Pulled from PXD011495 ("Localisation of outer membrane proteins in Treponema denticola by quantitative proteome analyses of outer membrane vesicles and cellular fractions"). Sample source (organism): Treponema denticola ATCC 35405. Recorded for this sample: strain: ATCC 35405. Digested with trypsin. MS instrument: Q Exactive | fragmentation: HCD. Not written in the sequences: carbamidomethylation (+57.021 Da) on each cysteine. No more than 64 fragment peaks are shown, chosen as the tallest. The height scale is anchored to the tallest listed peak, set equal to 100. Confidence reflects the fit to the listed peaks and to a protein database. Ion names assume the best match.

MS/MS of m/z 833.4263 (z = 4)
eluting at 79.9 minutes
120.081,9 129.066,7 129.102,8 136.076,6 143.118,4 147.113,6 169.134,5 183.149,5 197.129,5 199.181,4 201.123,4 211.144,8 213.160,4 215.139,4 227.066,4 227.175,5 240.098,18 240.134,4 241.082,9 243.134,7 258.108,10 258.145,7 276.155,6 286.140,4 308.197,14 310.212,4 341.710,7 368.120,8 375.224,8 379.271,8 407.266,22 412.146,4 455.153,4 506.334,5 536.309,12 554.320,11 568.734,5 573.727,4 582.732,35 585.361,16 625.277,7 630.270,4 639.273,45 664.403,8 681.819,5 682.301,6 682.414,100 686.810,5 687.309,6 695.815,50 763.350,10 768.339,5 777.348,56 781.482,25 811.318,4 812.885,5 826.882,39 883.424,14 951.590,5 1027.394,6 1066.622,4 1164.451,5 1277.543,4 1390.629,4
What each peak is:
147.113: y1 +K
276.155: y2 +E
375.224: y3 +V
585.361: y5 +PL
682.414: y6 +P
341.710: y6²⁺
781.482: y7 +V
951.590: y9 +GI
1066.622: y10 +D
368.120: b3 +DDH
455.153: b4 +S
811.318: b7 +QVE
1027.394: b9 +SE
1164.451: b10 +H
582.732: b10²⁺
1277.543: b11 +L
639.273: b11²⁺
1390.629: b12 +L
695.815: b12²⁺
777.348: b13²⁺ +Y
826.882: b14²⁺ +V
883.424: b15²⁺ +L
129.102: y1-H2O
258.145: y2-H2O
664.403: y6-H2O
573.727: b10-H2O²⁺
630.270: b11-H2O²⁺
686.810: b12-H2O²⁺
687.309: b12-NH3²⁺
768.339: b13-H2O²⁺
169.134: int. VP-CO
183.149: int. PL-CO
197.129: int. VP
199.181: int. LL-CO
211.144: int. PL
213.160: int. VL
215.139: int. LE-CO
227.175: int. LL
240.098: int. EQ-H2O
243.134: int. LE
258.108: int. EQ
286.140: int. DGI
308.197: int. PPL
310.212: int. IVP
407.266: int. IVPP
536.309: int. PPLVE
136.076: immonium Y
Leading candidate: DDHSQVESEHLLYVLLEQEDGIVPPLVEK
Reliability: 99%
Mods: none | Intensity explained: 86% | Bonds covered: 18 of 28 | Source protein: Chaperone protein ClpB (clpB, Q73K92) | Protein positions: 24-52 | Organism: Treponema denticola